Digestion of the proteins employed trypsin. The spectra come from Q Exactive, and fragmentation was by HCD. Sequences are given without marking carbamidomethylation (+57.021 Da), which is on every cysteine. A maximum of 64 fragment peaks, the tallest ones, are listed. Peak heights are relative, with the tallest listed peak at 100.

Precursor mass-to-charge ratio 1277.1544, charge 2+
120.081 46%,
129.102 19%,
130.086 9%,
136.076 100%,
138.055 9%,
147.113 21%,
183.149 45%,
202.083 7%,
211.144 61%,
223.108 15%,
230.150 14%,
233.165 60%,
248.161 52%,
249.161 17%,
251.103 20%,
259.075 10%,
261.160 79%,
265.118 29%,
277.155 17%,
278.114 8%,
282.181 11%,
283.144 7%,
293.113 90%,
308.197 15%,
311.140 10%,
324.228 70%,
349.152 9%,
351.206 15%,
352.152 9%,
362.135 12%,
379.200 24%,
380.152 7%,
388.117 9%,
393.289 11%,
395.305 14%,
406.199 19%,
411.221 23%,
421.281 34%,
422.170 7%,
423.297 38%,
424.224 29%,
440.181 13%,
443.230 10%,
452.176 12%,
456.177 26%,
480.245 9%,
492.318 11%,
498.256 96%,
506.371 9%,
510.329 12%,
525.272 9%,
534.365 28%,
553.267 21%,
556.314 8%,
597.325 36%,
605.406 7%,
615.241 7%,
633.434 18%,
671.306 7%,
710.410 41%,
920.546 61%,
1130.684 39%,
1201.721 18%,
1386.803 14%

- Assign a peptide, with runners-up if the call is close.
  FLYEYSSNYGQAPLPILVSYTK
Reliability: 99%
Lower-ranked matches: none

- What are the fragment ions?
  136.076 -> Imm-Y, 498.256 -> y4, 293.113 -> internal-YE, 261.160 -> b2, 324.228 -> internal-LPI, 211.144 -> internal-PL, 920.546 -> y8, 233.165 -> a2, 248.161 -> y2, 120.081 -> Imm-F, 183.149 -> internal-PL-CO, 710.410 -> y6, 1130.684 -> y10, 423.297 -> internal-PILV, 597.325 -> y5, 421.281 -> internal-PLPI, 265.118 -> internal-YT, 424.224 -> b3, 534.365 -> internal-PLPIL, 456.177 -> internal-YEY, 411.221 -> y3, 147.113 -> y1, 553.267 -> b4, 251.103 -> internal-YS, 129.102 -> y1-H2O, 406.199 -> internal-LYE, 633.434 -> internal-PLPILV, 1201.721 -> y11, 277.155 -> internal-LY, 249.161 -> internal-LY-CO, 308.197 -> internal-PLP, 223.108 -> internal-YS-CO, 230.150 -> y2-H2O, 1386.803 -> y13, 452.176 -> internal-YSSN, 510.329 -> internal-PILVS, 282.181 -> internal-APL, 352.152 -> internal-SYT, 480.245 -> y4-H2O, 130.086 -> y1-NH3, 349.152 -> internal-YGQ, 525.272 -> a4, 278.114 -> internal-NY, 202.083 -> internal-SN, 422.170 -> internal-SNYG

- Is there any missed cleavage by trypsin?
  None present.